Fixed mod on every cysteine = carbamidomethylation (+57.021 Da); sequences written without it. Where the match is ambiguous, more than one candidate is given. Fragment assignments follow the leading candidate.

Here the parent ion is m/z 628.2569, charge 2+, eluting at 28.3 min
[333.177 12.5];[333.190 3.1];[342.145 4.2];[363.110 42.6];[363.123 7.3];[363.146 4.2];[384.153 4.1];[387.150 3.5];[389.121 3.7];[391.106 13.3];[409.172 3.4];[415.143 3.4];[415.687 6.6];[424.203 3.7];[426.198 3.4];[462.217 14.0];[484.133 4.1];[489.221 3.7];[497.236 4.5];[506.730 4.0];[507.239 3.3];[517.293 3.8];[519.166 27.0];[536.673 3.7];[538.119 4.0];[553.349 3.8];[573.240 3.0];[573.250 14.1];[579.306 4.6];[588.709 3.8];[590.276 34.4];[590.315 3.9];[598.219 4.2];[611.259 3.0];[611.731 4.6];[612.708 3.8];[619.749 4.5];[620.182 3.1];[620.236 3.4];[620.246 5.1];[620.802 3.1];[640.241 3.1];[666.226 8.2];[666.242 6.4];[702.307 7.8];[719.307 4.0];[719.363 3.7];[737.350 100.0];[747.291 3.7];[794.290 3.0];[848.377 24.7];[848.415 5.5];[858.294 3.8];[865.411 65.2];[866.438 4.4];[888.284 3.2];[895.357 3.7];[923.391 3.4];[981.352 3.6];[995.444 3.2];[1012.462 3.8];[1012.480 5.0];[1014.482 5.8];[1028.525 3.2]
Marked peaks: 333.177 -> y3 +EGK; 462.217 -> y4 +E; 590.276 -> y5 +Q; 737.350 -> y6 +F; 865.411 -> y7 +Q; 1012.480 -> y8 +F; 391.106 -> b2 +Y[Phospho]F; 519.166 -> b3 +Q; 666.226 -> b4 +F; 794.290 -> b5 +Q; 573.250 -> y5-NH3; 848.377 -> y7-NH3; 424.203 -> y7-H2O^2; 995.444 -> y8-NH3; 363.110 -> a2; 619.749 -> parent-NH3^2; 387.150 -> QEE internal; 620.246 -> parent-NH3^2 isotope
Sequence: Y[Phospho]FQFQEEGK (0.99)
Precursor mass error: +2.7 ppm
Share of listed intensity explained: 67%
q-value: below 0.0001
Precursor neutral mass: 1254.499 Da
Stretches of unproven order: E7-K9

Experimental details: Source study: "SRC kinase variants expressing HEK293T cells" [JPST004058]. Sample source (organism): Homo sapiens. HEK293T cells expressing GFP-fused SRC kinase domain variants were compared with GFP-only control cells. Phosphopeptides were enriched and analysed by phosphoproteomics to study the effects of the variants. Sample details: strain: HEK293T; material: cell lysate; extract: TiO2 phosphopeptide enrichment. Proteolytic enzyme: trypsin.